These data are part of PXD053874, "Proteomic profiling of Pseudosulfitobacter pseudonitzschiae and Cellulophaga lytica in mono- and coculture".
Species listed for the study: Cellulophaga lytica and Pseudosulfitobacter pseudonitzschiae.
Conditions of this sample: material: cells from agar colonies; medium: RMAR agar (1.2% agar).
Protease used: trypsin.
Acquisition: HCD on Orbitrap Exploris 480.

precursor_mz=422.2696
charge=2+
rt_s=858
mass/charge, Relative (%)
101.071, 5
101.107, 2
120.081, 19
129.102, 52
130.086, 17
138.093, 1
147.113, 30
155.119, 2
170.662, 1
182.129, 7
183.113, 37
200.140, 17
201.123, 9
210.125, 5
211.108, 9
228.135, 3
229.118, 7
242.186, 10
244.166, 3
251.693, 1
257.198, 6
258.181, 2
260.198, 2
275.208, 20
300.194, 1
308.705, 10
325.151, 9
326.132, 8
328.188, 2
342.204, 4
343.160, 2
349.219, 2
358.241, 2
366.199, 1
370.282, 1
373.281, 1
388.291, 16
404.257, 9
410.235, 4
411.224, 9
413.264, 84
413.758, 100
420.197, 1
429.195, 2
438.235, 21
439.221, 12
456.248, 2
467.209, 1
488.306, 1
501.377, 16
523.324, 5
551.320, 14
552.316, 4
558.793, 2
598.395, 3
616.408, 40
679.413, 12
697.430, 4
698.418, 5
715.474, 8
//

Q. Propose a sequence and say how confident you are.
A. QVDLLKK, 0.99

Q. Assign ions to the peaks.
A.
precursor-NH3++: 413.758
precursor-H2O++: 413.264
y1-H2O: 129.102
y5: 616.408
y1: 147.113
b4-H2O: 438.235
y2: 275.208
y1-NH3: 130.086
a2: 200.140
y3: 388.291
y4: 501.377
b5-H2O: 551.320
b6-H2O: 679.413
b4-NH3: 439.221
y5++: 308.705
internal-LK: 242.186
b2-NH3: 211.108
internal-DL-CO: 201.123
b3-H2O: 325.151
y6: 715.474
b3-NH3: 326.132
internal-DL: 229.118
y2-H2O: 257.198
a1: 101.071
b2-H2O: 210.125
b6: 697.430
internal-DLL: 342.204
b2: 228.135
y5-H2O: 598.395
b4: 456.248
imm(K): 101.107
y2-NH3: 258.181
internal-VDL: 328.188
b6++: 349.219
y6++: 358.241
b3: 343.160
y5-NH3++: 300.194
y3-H2O: 370.282